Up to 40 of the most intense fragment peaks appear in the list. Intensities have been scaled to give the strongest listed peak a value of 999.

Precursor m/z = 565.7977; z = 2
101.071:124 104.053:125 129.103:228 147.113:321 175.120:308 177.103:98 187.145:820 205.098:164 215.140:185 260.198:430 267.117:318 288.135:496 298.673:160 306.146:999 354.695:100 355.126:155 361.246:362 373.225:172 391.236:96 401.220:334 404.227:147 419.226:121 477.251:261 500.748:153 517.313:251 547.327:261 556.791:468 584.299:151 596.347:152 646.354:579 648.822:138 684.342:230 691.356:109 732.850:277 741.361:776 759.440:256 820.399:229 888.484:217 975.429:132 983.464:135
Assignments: y1 +R (175.120) | y3 +QT (404.227) | y4 +I (517.313) | y5 +E (646.354) | y6 +I (759.440) | y7 +E (888.484) | b3-17 (355.126) | a1 (101.071) | parent-18^2 (556.791)
Match: QNEIEIQTR (confidence 0.99)
Modifications: none
Matched intensity: 23%
Bonds covered: 6 of 8
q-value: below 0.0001
Protein match: Flagellar assembly factor FliW (fliW, Q72EP7)
Protein's organism: Nitratidesulfovibrio vulgaris

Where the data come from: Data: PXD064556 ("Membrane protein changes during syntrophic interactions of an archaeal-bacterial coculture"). The study covers Nitratidesulfovibrio vulgaris str. Hildenborough and Methanococcus maripaludis S2. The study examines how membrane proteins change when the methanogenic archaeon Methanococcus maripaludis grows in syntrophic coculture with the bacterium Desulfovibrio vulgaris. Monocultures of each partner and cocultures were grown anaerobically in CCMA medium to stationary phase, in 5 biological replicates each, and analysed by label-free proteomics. Sample details: material: whole cells; medium: CCMA medium, anaerobic, 37 °C; time: stationary phase. Protease used: trypsin. The mass spectrometer used was Orbitrap Exploris 480, with HCD as the fragmentation method.